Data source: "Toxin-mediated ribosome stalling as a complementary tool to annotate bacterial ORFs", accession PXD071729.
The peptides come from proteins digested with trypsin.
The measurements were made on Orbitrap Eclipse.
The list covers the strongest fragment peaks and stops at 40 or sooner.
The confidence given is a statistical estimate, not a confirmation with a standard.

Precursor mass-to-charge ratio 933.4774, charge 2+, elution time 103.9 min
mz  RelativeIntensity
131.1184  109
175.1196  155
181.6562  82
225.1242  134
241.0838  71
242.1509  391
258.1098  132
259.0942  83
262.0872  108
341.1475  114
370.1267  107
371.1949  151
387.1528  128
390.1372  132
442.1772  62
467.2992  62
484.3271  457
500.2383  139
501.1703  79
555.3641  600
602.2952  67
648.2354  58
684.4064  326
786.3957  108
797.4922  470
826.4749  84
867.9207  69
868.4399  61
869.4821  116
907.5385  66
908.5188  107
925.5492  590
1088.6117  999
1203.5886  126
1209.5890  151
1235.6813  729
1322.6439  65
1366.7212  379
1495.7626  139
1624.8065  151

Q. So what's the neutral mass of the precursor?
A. Taking the proton mass 1.00728 off the m/z and then multiplying by 2 gives 1864.940 Da.

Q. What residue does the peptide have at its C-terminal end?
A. R, that is, arginine.

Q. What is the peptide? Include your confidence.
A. IQEEMFYQLEAPVLR (99%)

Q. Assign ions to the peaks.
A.
* 175.12 = y1
* 484.33 = y4
* 555.36 = y5
* 684.41 = y6
* 797.49 = y7
* 925.55 = y8
* 1088.61 = y9
* 1235.68 = y10
* 1366.72 = y11
* 1495.76 = y12
* 1624.81 = y13
* 242.15 = b2
* 371.19 = b3
* 500.24 = b4
* 467.30 = y4-NH3
* 907.54 = y8-H2O
* 908.52 = y8-NH3
* 225.12 = b2-NH3
* 241.08 = int. EE-H2O
* 258.11 = int. QE
* 259.09 = int. EE
* 387.15 = int. QEE
* 390.14 = int. EEM